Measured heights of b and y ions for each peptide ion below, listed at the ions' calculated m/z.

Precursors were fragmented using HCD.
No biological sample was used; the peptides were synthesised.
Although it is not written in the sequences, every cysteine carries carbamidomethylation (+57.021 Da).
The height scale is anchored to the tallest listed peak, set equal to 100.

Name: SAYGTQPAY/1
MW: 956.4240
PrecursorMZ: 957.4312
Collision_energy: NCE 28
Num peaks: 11
159.076 6 b2
182.081 4 y1
253.118 19 y2
322.140 23 b3
350.171 100 y3
379.161 21 b4
478.230 16 y4
480.209 18 b5
608.267 32 b6
705.320 5 b7
799.362 13 y7

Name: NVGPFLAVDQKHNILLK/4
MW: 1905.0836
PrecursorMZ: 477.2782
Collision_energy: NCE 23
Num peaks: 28
147.113 3 y1
187.144 1 y3(2+)
214.119 14 b2
260.197 2 y2
271.140 2 b3
331.878 1 y8(3+)
369.237 1 y6(2+)
370.221 1 y9(3+)
373.281 1 y3
403.243 5 y10(3+)
426.922 3 y11(3+)
433.285 1 y7(2+)
464.617 2 y12(3+)
497.314 5 y8(2+)
513.640 3 y13(3+)
515.261 6 b5
545.991 21 y14(3+)
554.827 12 y9(2+)
564.998 100 y15(3+)
598.021 5 y16(3+)
604.362 21 y10(2+)
628.345 3 b6
639.880 40 y11(2+)
696.422 17 y12(2+)
699.382 1 b7
737.467 2 y6
769.956 16 y13(2+)
846.993 1 y15(2+)

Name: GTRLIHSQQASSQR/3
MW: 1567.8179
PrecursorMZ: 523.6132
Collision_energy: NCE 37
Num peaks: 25
158.092 5 b3(2+)
159.076 4 b2
175.119 25 y1
303.178 5 y2
315.178 14 b3
339.706 63 b6(2+)
383.222 41 b7(2+)
390.210 15 y3
428.262 23 b4
447.251 28 b8(2+)
477.242 65 y4
511.281 19 b9(2+)
514.747 11 y9(2+)
541.346 72 b5
546.799 6 b10(2+)
548.279 100 y5
590.315 3 b11(2+)
676.337 91 y6
678.405 54 b6
697.860 4 b13(2+)
765.437 13 b7
804.396 35 y7
891.428 45 y8
893.495 11 b8
1028.487 2 y9

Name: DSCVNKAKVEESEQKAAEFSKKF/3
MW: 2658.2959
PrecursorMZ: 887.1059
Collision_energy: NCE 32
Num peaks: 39
166.086 4 y1
203.066 8 b2
294.181 100 y2
363.097 45 b3
422.276 19 y3
462.165 14 b4
501.755 8 b9(2+)
509.308 12 y4
528.298 8 y9(2+)
566.277 6 b10(2+)
576.208 7 b5
630.798 5 b11(2+)
656.377 17 y5
700.364 10 y12(2+)
704.303 4 b6
738.835 8 b13(2+)
775.340 31 b7
785.419 10 y6
802.865 9 b14(2+)
829.407 6 y14(2+)
856.456 19 y7
866.912 13 b15(2+)
878.941 13 y15(2+)
902.431 20 b16(2+)
903.435 16 b8
927.493 31 y8
937.949 15 b17(2+)
942.989 8 y16(2+)
978.507 17 y17(2+)
1002.471 30 b18(2+)
1002.504 30 b9
1042.555 8 y18(2+)
1055.588 16 y9
1076.005 13 b19(2+)
1099.576 20 y19(2+)
1119.521 19 b20(2+)
1131.546 7 b10
1183.568 23 b21(2+)
1260.589 6 b11

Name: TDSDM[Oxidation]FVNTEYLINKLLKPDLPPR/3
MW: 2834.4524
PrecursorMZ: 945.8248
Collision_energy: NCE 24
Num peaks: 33
175.119 2 y1
217.082 16 b2
304.114 4 b3
369.224 10 y3
411.745 5 y7(2+)
419.141 11 b4
482.309 48 y4
566.176 17 b5
588.877 3 y10(2+)
645.898 10 y11(2+)
694.388 38 y6
702.440 7 y12(2+)
713.245 17 b6
758.982 8 y13(2+)
812.313 14 b7
822.483 10 y7
840.514 12 y14(2+)
905.035 14 y15(2+)
926.356 4 b8
935.567 8 y8
950.953 4 b16(2+)
955.559 24 y16(2+)
1007.496 3 b17(2+)
1012.581 100 y17(2+)
1048.651 6 y9
1062.115 56 y18(2+)
1071.543 3 b18(2+)
1135.649 43 y19(2+)
1177.583 20 b20(2+)
1209.167 10 y20(2+)
1234.125 2 b21(2+)
1266.680 7 y21(2+)
1310.196 8 y22(2+)

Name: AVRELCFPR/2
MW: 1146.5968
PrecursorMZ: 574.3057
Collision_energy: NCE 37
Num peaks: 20
171.113 45 b2
175.119 76 y1
272.172 63 y2
285.174 3 b5(2+)
327.214 33 b3
365.189 12 b6(2+)
419.240 28 y3
438.723 14 b7(2+)
456.257 19 b4
487.250 2 b8(2+)
489.253 23 y7(2+)
538.787 10 y8(2+)
569.341 36 b5
579.271 53 y4
692.355 67 y5
729.371 68 b6
821.397 100 y6
876.440 61 b7
973.492 10 b8
977.499 2 y7

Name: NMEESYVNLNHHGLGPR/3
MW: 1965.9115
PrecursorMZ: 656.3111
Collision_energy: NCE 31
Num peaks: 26
175.119 2 y1
246.091 35 b2
272.172 4 y2
318.682 2 y6(2+)
329.193 13 y3
375.133 21 b3
387.212 5 y7(2+)
442.277 5 y4
444.233 6 y8(2+)
499.299 28 y5
500.775 6 y9(2+)
504.176 3 b4
557.797 31 y10(2+)
607.331 39 y11(2+)
636.358 40 y6
688.863 36 y12(2+)
732.379 67 y13(2+)
773.417 25 y7
796.900 69 y14(2+)
861.421 100 y15(2+)
887.459 25 y8
926.942 2 y16(2+)
1000.544 11 y9
1114.586 31 y10
1213.655 11 y11
1376.718 2 y12

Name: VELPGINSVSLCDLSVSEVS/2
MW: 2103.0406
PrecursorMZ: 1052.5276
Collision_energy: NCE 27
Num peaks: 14
106.050 8 y1
205.118 26 y2
229.118 87 b2
342.202 65 b3
421.193 22 y4
496.277 18 b5
609.361 93 b6
723.404 26 b7
810.436 17 b8
909.504 100 b9
1109.620 22 b11
1269.651 16 b12
1384.678 21 b13
1497.762 19 b14

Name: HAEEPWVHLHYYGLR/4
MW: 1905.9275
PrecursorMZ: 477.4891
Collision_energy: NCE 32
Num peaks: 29
175.119 21 y1
209.103 47 b2
288.203 6 y2
338.146 29 b3
345.224 63 y3
353.523 6 y8(3+)
375.664 3 b6(2+)
386.545 2 y9(3+)
404.709 18 y6(2+)
461.251 13 y7(2+)
467.188 100 b4
480.923 15 y11(3+)
493.728 28 b8(2+)
508.288 77 y4
529.780 73 y8(2+)
550.270 14 b9(2+)
564.241 26 b5
579.314 46 y9(2+)
618.799 21 b10(2+)
671.351 63 y5
672.354 44 y10(2+)
720.880 13 y11(2+)
750.321 22 b6
808.410 98 y6
849.389 20 b7
921.494 51 y7
986.448 2 b8
1058.553 12 y8
1099.532 11 b9

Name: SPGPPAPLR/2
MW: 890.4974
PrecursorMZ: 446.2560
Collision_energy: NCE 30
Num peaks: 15
175.119 6 y1
185.092 19 b2
242.114 10 b3
277.176 9 y5(2+)
325.703 77 y6(2+)
339.166 3 b4
354.214 4 y7(2+)
385.256 11 y3
402.740 20 y8(2+)
456.293 8 y4
507.256 1 b6
553.346 100 y5
650.398 29 y6
707.420 68 y7
717.393 1 b8

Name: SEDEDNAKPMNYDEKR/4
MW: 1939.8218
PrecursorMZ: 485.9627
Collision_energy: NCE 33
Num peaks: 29
152.111 2 y2(2+)
175.119 17 y1
216.632 6 y3(2+)
217.082 100 b2
274.145 4 y4(2+)
303.214 21 y2
332.109 4 b3
351.499 2 y8(3+)
355.677 9 y5(2+)
412.698 4 y6(2+)
432.257 20 y3
455.891 3 y11(3+)
478.219 5 y7(2+)
494.233 9 y12(3+)
526.745 77 y8(2+)
537.247 3 y13(3+)
547.283 30 y4
575.590 15 y14(3+)
590.793 28 y9(2+)
626.311 14 y10(2+)
683.333 17 y11(2+)
710.347 22 y5
740.846 46 y12(2+)
805.367 5 y13(2+)
824.390 25 y6
862.881 2 y14(2+)
955.430 8 y7
1052.483 75 y8
1180.578 2 y9

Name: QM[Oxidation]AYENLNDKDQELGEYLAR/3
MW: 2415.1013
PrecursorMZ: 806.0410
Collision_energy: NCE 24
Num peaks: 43
175.119 10 y1
246.156 11 y2
276.101 26 b2
326.177 1 y5(2+)
347.138 7 b3
354.687 1 y6(2+)
359.240 9 y3
411.229 8 y7(2+)
475.751 2 y8(2+)
510.202 4 b4
522.303 23 y4
539.780 1 y9(2+)
597.293 1 y10(2+)
639.244 3 b5
651.346 13 y5
661.341 15 y11(2+)
669.785 7 b11(2+)
708.367 100 y6
718.854 15 y12(2+)
733.814 2 b12(2+)
753.287 2 b6
775.876 43 y13(2+)
798.336 7 b13(2+)
821.452 53 y7
832.418 30 y14(2+)
854.878 3 b14(2+)
866.371 4 b7
883.388 1 b15(2+)
889.439 61 y15(2+)
947.910 2 b16(2+)
950.494 24 y8
953.961 62 y16(2+)
980.414 1 b8
1029.442 1 b17(2+)
1035.492 32 y17(2+)
1071.011 67 y18(2+)
1078.553 11 y9
1095.441 1 b9
1121.502 1 b19(2+)
1144.529 4 y19(2+)
1193.580 12 y10
1436.702 1 y12
1550.745 1 y13

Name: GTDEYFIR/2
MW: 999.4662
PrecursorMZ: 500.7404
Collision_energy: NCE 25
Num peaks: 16
159.076 32 b2
175.119 17 y1
274.103 9 b3
288.203 15 y2
299.671 2 y4(2+)
364.192 1 y5(2+)
403.146 8 b4
421.706 5 y6(2+)
435.271 49 y3
472.230 6 y7(2+)
566.209 3 b5
598.335 75 y4
713.278 1 b6
727.377 39 y5
826.362 1 b7
842.404 100 y6

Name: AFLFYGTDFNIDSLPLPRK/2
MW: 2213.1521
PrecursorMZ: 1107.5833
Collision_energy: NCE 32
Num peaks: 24
147.113 4 y1
219.113 100 b2
332.197 98 b3
400.267 30 y3
479.265 12 b4
513.351 5 y4
610.404 69 y5
642.329 3 b5
723.488 10 y6
786.923 6 y14(2+)
810.520 62 y7
868.454 7 y15(2+)
925.547 40 y8
941.989 7 y16(2+)
1038.631 16 y9
1152.674 27 y10
1299.742 41 y11
1414.769 27 y12
1491.679 7 b13
1515.817 21 y13
1572.838 80 y14
1604.763 6 b14
1735.901 45 y15
1882.970 15 y16